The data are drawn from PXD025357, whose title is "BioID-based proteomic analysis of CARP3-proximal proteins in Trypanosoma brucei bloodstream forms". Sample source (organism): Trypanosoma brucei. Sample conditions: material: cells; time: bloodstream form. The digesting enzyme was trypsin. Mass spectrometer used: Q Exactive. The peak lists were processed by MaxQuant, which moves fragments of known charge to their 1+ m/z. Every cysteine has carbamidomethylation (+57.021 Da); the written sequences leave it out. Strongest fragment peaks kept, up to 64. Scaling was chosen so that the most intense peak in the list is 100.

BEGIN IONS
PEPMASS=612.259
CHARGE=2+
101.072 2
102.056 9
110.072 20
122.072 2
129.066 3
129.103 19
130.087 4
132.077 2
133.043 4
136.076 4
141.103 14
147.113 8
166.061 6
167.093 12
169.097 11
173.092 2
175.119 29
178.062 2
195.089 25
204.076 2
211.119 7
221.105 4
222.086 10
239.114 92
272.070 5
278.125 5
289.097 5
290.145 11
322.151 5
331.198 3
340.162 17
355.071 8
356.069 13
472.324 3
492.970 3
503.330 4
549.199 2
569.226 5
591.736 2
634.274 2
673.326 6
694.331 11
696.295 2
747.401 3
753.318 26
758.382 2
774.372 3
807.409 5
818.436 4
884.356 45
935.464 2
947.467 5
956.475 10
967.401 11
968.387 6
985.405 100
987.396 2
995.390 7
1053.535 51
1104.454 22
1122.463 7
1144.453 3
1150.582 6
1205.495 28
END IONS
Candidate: THTMGGYGEDR, 99%
PTMs: none; Chemical formula: C49H74N16O19S; Monoisotopic mass: 1222.5037 Da; Explained intensity: 54%; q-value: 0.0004; Protein: Kinesin-like protein (Tb10.61.1750, Q388B7); Location: 577-587; Species: Trypanosoma brucei; Residues the ladder does not order: G6-E9
Ions assigned: [(102.056, "imm(E)"), (110.072, "imm(H)"), (136.076, "imm(Y)"), (175.119, "y_1"), (211.119, "a_2"), (221.105, "b_2-H2O"), (239.114, "b_2"), (290.145, "y_2"), (322.151, "b_3-H2O"), (340.162, "b_3"), (696.295, "y_6"), (753.318, "y_7"), (884.356, "y_8"), (967.401, "y_9-H2O"), (985.405, "y_9"), (1104.454, "y_10-H2O"), (1122.463, "y_10")]